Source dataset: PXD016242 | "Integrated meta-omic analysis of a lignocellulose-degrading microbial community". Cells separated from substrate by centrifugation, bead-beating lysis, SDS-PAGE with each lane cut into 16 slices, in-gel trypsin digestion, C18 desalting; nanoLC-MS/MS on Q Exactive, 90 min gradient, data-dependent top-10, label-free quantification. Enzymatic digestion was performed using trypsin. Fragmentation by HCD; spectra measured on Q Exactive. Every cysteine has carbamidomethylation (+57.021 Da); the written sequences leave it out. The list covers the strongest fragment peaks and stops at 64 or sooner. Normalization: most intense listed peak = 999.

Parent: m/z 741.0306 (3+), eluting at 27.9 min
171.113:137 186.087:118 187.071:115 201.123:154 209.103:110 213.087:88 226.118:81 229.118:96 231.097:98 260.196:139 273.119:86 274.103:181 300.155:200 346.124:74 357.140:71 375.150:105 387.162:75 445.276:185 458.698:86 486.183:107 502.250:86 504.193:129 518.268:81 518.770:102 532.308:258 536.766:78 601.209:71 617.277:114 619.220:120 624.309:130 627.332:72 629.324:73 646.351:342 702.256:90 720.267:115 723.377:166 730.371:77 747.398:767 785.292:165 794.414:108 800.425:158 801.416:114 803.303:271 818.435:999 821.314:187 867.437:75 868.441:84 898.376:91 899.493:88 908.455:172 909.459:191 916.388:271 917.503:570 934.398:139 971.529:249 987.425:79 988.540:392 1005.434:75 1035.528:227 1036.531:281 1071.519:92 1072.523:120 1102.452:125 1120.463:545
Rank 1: SGETEDTTIADIAVATNSGQIK
Est. probability: 99%
Lower-ranked matches: n/a
Modifications: none | Molecular formula: C91H153N25O39 | Theoretical neutral mass: 2220.0758 Da | Mass error: -2.6 ppm | Bond coverage: 17 of 21 | Species: Thermoclostridium stercorarium | Neutral mass: 2220.070 Da
Ion assignments:
260.196 → y2
445.276 → y4
532.308 → y5
646.351 → y6
747.398 → y7
818.435 → y8
917.503 → y9
988.540 → y10
274.103 → b3
375.150 → b4
504.193 → b5
619.220 → b6
720.267 → b7
821.314 → b8
934.398 → b9
1005.434 → b10
1120.463 → b11
629.324 → y6-NH3
730.371 → y7-NH3
800.425 → y8-H2O
801.416 → y8-NH3
899.493 → y9-H2O
357.140 → b4-H2O
486.183 → b5-H2O
601.209 → b6-H2O
702.256 → b7-H2O
803.303 → b8-H2O
916.388 → b9-H2O
987.425 → b10-H2O
1102.452 → b11-H2O
171.113 → internal-AV
186.087 → internal-GQ
187.071 → internal-GE
201.123 → internal-DI-CO
213.087 → internal-ET-H2O
229.118 → internal-DI
231.097 → internal-ET
273.119 → internal-SGQ
300.155 → internal-IAD
346.124 → internal-TED
387.162 → internal-NSGQ